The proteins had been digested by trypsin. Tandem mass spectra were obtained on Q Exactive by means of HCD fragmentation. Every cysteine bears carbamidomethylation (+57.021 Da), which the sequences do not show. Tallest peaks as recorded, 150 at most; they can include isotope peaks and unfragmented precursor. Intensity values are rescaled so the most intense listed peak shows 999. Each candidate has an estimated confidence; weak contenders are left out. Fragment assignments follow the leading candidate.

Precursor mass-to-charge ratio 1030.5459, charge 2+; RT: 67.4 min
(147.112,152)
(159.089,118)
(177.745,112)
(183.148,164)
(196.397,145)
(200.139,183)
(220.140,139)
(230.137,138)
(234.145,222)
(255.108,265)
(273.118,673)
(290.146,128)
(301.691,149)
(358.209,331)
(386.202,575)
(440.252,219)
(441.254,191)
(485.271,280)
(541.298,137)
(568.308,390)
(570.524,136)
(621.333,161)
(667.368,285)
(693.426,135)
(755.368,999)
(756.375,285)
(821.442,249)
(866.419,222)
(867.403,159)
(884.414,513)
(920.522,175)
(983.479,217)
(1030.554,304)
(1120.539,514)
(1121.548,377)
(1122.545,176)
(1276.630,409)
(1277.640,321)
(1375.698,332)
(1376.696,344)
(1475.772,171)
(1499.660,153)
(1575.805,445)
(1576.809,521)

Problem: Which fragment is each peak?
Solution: 147.112 [y(1)], 234.145 [y(2)], 755.368 [y(7)], 884.414 [y(8)], 983.479 [y(9)], 1120.539 [y(10)], 1276.630 [y(12)], 1375.698 [y(13)], 1575.805 [y(15)], 273.118 [b(3)], 386.202 [b(4)], 485.271 [b(5)], 255.108 [b(3)-H2O], 568.308 [b(6)-H2O], 667.368 [b(7)-H2O], 358.209 [a(4)], 756.375 [y(7) 13C], 1121.548 [y(10) 13C], 1122.545 [y(10) 13C2], 1277.640 [y(12) 13C], 1376.696 [y(13) 13C], 1576.809 [y(15) 13C]

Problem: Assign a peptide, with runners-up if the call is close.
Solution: GTNLVTVVGVHVEPFGGYSK (99%)